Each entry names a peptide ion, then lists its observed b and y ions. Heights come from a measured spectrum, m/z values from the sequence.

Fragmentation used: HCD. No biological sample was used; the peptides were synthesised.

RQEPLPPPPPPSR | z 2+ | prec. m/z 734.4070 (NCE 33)
175.119 0.71 (y(1))
359.204 0.14 (y(3))
361.203 0.60 (b(6)++)
374.211 0.09 (y(7)++)
409.730 0.51 (b(7)++)
414.210 0.73 (b(3))
422.737 0.08 (y(8)++)
456.257 0.11 (y(4))
458.256 0.20 (b(8)++)
506.782 0.08 (b(9)++)
553.309 0.12 (y(5))
624.346 0.62 (b(5))
650.362 0.16 (y(6))
721.399 0.10 (b(6))
747.415 0.21 (y(7))
818.452 0.09 (b(7))
844.468 0.65 (y(8))
915.505 0.21 (b(8))
1012.557 0.15 (b(9))
1054.604 1.00 (y(10))
1183.647 0.19 (y(11))
1293.695 0.27 (b(12))
1311.706 0.34 (y(12))

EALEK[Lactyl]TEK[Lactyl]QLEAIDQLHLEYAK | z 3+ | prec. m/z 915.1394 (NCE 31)
147.113 0.41 (y(1))
201.087 1.00 (b(2))
218.150 0.44 (y(2))
314.171 0.47 (b(3))
380.703 0.03 (y(6)++)
381.213 0.48 (y(3))
510.256 0.46 (y(4))
537.272 0.03 (b(8)++)
558.788 0.10 (y(9)++)
623.340 0.24 (y(5))
643.330 0.20 (b(5))
650.848 0.28 (y(11)++)
657.843 0.04 (b(10)++)
715.370 0.07 (y(12)++)
757.883 0.04 (b(12)++)
760.399 0.70 (y(6))
771.912 0.18 (y(13)++)
873.483 0.34 (y(7))
935.968 0.01 (b(15)++)
935.999 0.14 (y(15)++)
1000.520 0.20 (y(16)++)
1001.541 0.36 (y(8))
1051.044 0.34 (y(17)++)
1061.039 0.07 (b(17)++)
1116.568 0.56 (y(9))
1117.581 0.35 (b(18)++)
1151.102 0.08 (y(18)++)
1201.595 0.04 (b(9))
1215.624 0.02 (y(19)++)
1229.652 0.17 (y(10))
1272.166 0.01 (y(20)++)
1300.690 0.25 (y(11))
1307.684 0.01 (y(21)++)
1314.679 0.03 (b(10))
1429.732 0.29 (y(12))
1542.816 0.19 (y(13))
1670.875 0.08 (y(14))

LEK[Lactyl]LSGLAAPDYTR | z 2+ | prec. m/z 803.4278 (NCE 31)
175.119 0.43 (y(1))
243.134 0.16 (b(2))
276.167 0.10 (y(2))
397.196 0.06 (y(7)++)
439.230 0.23 (y(3))
443.250 0.73 (b(3))
453.738 0.01 (y(8)++)
556.334 0.02 (b(4))
582.306 0.02 (y(11)++)
643.366 0.05 (b(5))
651.310 0.39 (y(5))
682.364 0.06 (y(12)++)
722.347 0.35 (y(6))
793.384 0.42 (y(7))
813.472 0.01 (b(7))
906.468 0.10 (y(8))
963.489 0.48 (y(9))
1050.521 1.00 (y(10))
1163.605 0.38 (y(11))
1363.722 0.14 (y(12))

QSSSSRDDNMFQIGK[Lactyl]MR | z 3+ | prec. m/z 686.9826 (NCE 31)
175.119 0.37 (y(1))
216.098 0.13 (b(2))
253.641 0.01 (y(3)++)
282.152 0.02 (y(4)++)
303.130 0.02 (b(3))
306.159 0.11 (y(2))
338.694 0.02 (y(5)++)
402.723 0.01 (y(6)++)
432.178 0.01 (b(8)++)
489.200 0.01 (b(9)++)
506.276 0.15 (y(3))
563.297 1.00 (y(4))
628.254 0.09 (b(11)++)
633.295 0.04 (b(6))
676.381 0.65 (y(5))
748.825 0.03 (b(13)++)
777.336 0.02 (b(14)++)
804.440 0.65 (y(6))
835.393 0.02 (y(13)++)
863.349 0.03 (b(8))
878.909 0.11 (y(14)++)
922.425 0.50 (y(15)++)
942.914 0.01 (b(16)++)
951.508 0.35 (y(7))
965.941 0.20 (y(16)++)
977.392 0.10 (b(9))
1082.549 0.01 (y(8))
1108.432 0.09 (b(10))
1255.501 0.06 (b(11))
1383.559 0.06 (b(12))
1553.665 0.01 (b(14))
1756.811 0.03 (y(14))

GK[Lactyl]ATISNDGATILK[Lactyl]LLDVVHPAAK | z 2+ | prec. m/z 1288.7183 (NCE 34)
147.113 0.29 (y(1))
218.150 0.20 (y(2))
258.145 0.97 (b(2))
289.187 0.17 (y(3))
329.182 0.47 (b(3))
386.240 1.00 (y(4))
430.230 0.37 (b(4))
523.299 0.39 (y(5))
836.462 0.17 (y(8))
1062.631 0.33 (y(10))
1262.747 0.21 (y(11))
1589.963 0.20 (y(14))

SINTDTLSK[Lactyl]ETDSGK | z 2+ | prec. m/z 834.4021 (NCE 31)
147.113 0.20 (y(1))
201.123 0.71 (b(2))
204.134 0.14 (y(2))
291.166 0.38 (y(3))
315.166 0.26 (b(3))
406.193 0.24 (y(4))
416.214 0.10 (b(4))
507.241 0.42 (y(5))
516.764 0.01 (b(9)++)
531.241 0.12 (b(5))
632.289 0.22 (b(6))
636.284 0.34 (y(6))
677.323 0.14 (y(12)++)
689.323 0.11 (b(12)++)
734.344 0.68 (y(13)++)
745.373 0.03 (b(7))
761.349 0.01 (b(14)++)
836.400 0.37 (y(7))
923.432 1.00 (y(8))
1036.516 0.38 (y(9))
1137.563 0.44 (y(10))
1252.590 0.34 (y(11))
1353.638 0.28 (y(12))
1467.681 0.21 (y(13))

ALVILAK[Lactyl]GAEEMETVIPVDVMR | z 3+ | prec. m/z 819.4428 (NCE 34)
175.119 0.07 (y(1))
185.128 0.15 (b(2))
284.197 0.20 (b(3))
306.159 0.03 (y(2))
358.692 0.09 (y(6)++)
397.281 0.14 (b(4))
405.228 0.16 (y(3))
510.365 0.07 (b(5))
520.255 0.07 (y(4))
581.402 0.07 (b(6))
584.335 0.02 (b(11)++)
619.323 0.06 (y(5))
716.376 1.00 (y(6))
781.518 0.08 (b(7))
829.460 0.44 (y(7))
838.540 0.04 (b(8))
909.577 0.05 (b(9))
928.528 0.14 (y(8))
1029.576 0.17 (y(9))
1038.619 0.03 (b(10))
1158.619 0.06 (y(10))
1167.662 0.08 (b(11))
1289.659 0.04 (y(11))
1298.702 0.01 (b(12))
1418.702 0.01 (y(12))
1547.744 0.01 (y(13))